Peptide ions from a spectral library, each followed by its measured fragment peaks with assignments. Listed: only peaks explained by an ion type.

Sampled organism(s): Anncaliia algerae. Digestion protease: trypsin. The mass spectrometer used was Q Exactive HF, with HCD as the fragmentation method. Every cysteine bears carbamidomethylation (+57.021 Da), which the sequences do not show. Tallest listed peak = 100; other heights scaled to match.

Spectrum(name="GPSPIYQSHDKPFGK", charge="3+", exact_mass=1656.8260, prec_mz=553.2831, peaks=[(110.071, 12, "imm(H)"), (120.081, 22, "imm(F)"), (127.087, 64, "a2"), (129.102, 100, "y1-H2O"), (130.086, 10, "y1-NH3"), (136.076, 19, "imm(Y)"), (147.113, 21, "y1"), (155.081, 61, "b2"), (157.097, 12, "PS-CO internal"), (183.149, 41, "PI-CO internal"), (185.092, 12, "PS internal"), (204.134, 21, "y2"), (211.144, 24, "PI internal"), (242.113, 19, "b3"), (244.130, 6, "DK internal"), (280.164, 11, "y5-NH3++"), (292.129, 7, "YQ internal"), (448.255, 27, "y4"), (472.913, 16, "y12+++"), (576.352, 15, "y5"), (594.793, 6, "y10-H2O++"), (603.797, 36, "y10++"), (660.345, 17, "y11++"), (691.374, 11, "y6"), (708.866, 30, "y12++"), (752.380, 13, "y13++"), (828.428, 7, "y7"), (915.470, 16, "y8"), (1206.580, 11, "y10")])
Estimated probability: 0.99

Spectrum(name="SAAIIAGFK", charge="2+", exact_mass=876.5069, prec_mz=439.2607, peaks=[(120.081, 40, "imm(F)"), (131.082, 100, "a2"), (147.114, 25, "y1"), (159.076, 65, "b2"), (351.203, 46, "y3"), (422.243, 40, "y4"), (535.321, 50, "y5"), (719.454, 32, "y7")])
Estimated probability: 0.99